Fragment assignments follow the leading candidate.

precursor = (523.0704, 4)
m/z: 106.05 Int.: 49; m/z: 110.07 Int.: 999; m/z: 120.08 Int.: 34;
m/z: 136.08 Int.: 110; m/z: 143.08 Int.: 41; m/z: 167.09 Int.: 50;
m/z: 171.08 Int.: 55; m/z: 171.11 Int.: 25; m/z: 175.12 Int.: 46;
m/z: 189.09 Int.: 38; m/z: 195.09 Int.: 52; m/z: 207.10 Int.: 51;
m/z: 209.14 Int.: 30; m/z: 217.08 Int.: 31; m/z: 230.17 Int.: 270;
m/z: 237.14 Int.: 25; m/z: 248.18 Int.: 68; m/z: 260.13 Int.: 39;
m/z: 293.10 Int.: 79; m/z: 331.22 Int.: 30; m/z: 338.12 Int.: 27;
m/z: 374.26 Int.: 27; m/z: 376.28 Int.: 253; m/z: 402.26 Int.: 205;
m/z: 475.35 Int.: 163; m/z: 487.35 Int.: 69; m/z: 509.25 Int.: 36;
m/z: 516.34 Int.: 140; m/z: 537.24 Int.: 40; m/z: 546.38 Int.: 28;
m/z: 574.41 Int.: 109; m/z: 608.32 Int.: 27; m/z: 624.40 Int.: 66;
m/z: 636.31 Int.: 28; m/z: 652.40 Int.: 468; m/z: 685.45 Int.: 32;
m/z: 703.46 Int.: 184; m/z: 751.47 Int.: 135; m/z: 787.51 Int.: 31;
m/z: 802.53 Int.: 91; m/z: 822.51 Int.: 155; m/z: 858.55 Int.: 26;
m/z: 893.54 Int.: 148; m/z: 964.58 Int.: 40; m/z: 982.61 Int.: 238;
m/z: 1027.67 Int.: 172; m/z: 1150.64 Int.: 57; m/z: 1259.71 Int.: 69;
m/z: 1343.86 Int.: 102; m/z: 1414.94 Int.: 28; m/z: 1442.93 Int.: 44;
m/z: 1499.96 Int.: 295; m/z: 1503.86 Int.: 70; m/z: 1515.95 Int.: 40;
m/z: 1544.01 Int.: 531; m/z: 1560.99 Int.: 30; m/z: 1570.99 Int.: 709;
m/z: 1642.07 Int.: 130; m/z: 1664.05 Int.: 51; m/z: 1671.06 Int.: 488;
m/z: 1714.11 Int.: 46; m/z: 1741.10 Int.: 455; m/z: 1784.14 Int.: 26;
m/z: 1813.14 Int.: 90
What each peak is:
| m/z | ion |
|---|---|
| 106.05 | y1 +S |
| 207.10 | y2 +T |
| 787.51 | b3 +[TMT6plex]-K[TMT6plex]EA |
| 858.55 | b4 +A |
| 1343.86 | b6 +QK[TMT6plex] |
| 1442.93 | b7 +V |
| 1499.96 | b8 +G |
| 1570.99 | b9 +A |
| 1741.10 | b11 +VA |
| 189.09 | y2-H2O |
| 260.13 | y3-H2O |
| 1414.94 | a7 |
| 230.17 | cleaved tag |
Shortlist:
1) [TMT6plex]-K[TMT6plex]EAAQK[TMT6plex]VGAVAAATS	0.99
Modified residues: a TMT 6/10/11-plex tag on the N-terminus, a TMT 6/10/11-plex tag on K1 and a TMT 6/10/11-plex tag on K6
Explained intensity: 26%
Bond coverage: 9 of 14
Protein's organism: Homo sapiens
Observed mass: 2088.252 Da
Order not shown by the fragments: K1-A3, Q5-K6, V10-A11

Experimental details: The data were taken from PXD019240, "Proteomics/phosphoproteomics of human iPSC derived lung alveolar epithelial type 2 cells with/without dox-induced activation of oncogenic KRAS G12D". Taxon: Homo sapiens. Digestion was done with trypsin. Recorded on Q Exactive HF-X. Fragments with a clear isotope pattern were recalculated as singly charged ions.